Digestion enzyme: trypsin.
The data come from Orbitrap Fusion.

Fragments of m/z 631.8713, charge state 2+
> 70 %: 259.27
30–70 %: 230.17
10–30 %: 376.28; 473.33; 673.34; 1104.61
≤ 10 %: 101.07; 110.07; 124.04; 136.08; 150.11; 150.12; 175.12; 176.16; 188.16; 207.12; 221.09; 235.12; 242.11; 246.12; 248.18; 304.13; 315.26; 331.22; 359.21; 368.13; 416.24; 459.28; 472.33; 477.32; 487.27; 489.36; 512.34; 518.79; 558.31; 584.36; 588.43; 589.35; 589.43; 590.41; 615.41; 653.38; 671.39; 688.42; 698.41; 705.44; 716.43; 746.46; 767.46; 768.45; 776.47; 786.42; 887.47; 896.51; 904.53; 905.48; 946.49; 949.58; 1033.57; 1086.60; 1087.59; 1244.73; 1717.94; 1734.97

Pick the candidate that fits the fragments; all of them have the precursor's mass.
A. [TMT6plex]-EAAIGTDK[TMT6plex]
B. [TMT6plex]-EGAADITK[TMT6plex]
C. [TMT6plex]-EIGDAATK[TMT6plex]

Select B ([TMT6plex]-EGAADITK[TMT6plex]). The number of matched b and y ions is 5 for A, 13 for B and 6 for C.

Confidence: secure
What each peak is: {"230.17": "cleaved tag", "376.28": "y1+", "673.34": "b5+", "590.41": "y3+", "477.32": "y2+", "904.53": "y7+", "359.21": "b1+", "487.27": "b3+", "786.42": "b6+", "331.22": "a1+", "705.44": "y4+", "776.47": "y5+", "416.24": "b2+", "887.47": "b7+", "558.31": "b4+", "459.28": "a3+"}